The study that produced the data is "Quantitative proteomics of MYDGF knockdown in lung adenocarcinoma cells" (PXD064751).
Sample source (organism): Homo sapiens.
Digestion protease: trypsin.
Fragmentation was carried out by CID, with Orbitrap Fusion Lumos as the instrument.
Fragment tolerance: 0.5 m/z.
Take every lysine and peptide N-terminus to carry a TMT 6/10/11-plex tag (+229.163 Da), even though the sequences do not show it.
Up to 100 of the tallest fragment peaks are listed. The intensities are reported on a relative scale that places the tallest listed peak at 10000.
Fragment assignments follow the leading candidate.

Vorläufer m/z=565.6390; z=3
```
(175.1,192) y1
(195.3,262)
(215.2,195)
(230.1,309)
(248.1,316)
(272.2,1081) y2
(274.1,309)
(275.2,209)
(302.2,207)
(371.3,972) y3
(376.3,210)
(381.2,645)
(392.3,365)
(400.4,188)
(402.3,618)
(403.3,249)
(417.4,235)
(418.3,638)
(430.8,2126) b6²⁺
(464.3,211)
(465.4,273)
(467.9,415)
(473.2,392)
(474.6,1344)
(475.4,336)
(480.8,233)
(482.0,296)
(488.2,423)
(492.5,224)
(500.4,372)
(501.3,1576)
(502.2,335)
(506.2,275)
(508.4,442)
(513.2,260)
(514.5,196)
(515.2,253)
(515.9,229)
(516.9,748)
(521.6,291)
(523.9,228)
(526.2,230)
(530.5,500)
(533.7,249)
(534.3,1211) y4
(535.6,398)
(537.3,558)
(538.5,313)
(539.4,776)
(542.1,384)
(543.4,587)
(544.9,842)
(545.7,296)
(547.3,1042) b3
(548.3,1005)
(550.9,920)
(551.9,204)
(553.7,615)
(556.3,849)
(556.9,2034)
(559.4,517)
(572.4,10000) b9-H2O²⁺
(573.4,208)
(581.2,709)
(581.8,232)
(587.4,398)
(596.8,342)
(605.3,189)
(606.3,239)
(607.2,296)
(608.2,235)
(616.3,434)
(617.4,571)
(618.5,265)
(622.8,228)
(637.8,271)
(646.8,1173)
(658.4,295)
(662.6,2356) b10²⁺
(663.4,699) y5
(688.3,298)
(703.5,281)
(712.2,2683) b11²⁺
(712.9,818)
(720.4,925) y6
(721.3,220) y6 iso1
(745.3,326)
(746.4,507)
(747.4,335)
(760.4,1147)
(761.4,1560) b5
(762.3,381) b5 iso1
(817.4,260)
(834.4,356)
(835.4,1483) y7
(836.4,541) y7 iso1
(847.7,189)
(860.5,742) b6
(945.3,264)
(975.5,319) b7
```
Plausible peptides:
#1 AFVDVVN[Deamidated]GEYVPR (almost certain)
PTMs: deamidation on N7
Chemical formula: C75[13C]4H120N17[15N]O23
Monoisotopic mass: 1693.8878 Da
Explained intensity: 44%
Bonds covered: 9 of 12
Species: Homo sapiens
Precursor neutral mass: 1693.895 Da
Residues the ladder does not order: A1-V3, D4-V5